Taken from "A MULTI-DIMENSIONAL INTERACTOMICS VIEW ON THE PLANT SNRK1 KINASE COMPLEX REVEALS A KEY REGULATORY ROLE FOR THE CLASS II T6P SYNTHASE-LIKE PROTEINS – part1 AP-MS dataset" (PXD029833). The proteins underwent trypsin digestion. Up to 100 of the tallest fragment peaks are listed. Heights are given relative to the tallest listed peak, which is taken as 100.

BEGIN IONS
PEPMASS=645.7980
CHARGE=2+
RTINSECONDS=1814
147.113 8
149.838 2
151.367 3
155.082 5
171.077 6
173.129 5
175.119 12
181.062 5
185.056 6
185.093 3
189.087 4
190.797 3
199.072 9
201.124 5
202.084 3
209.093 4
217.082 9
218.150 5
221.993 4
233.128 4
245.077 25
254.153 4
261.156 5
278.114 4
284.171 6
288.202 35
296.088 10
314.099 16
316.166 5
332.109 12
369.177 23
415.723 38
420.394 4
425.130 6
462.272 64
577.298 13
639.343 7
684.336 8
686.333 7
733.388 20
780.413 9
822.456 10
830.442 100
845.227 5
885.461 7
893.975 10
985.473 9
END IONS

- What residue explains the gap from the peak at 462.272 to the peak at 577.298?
  The two peaks differ by 115.026; this matches aspartate (D), residue mass 115.027.

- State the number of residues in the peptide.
  It contains 12 residues.

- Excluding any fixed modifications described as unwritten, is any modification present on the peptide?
  No modifications to list.

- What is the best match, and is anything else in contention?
  ESDEPGVDPFAK
P(correct): 0.99
Runners-up: nothing close

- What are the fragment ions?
  147.113 [y1+] | 155.082 [int(PG)] | 189.087 [a2+] | 199.072 [b2-H2O+] | 201.124 [y2-NH3+] | 217.082 [b2+] | 218.150 [y2+] | 245.077 [int(DE)] | 314.099 [b3-H2O+] | 316.166 [int(PFA)] | 332.109 [b3+] | 369.177 [int(PGVD)] | 415.723 [y8++] | 462.272 [y4+] | 577.298 [y5+] | 733.388 [y7+] | 830.442 [y8+]

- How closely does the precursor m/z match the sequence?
  A theoretical m/z of 645.7961 puts the error at +3.0 ppm.

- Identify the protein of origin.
  Ribosome biogenesis regulatory protein homolog (At2g37990, Q9SH88), residues 142 to 153; number of other genes with the same peptide: 3.

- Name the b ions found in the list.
  b2 and b3.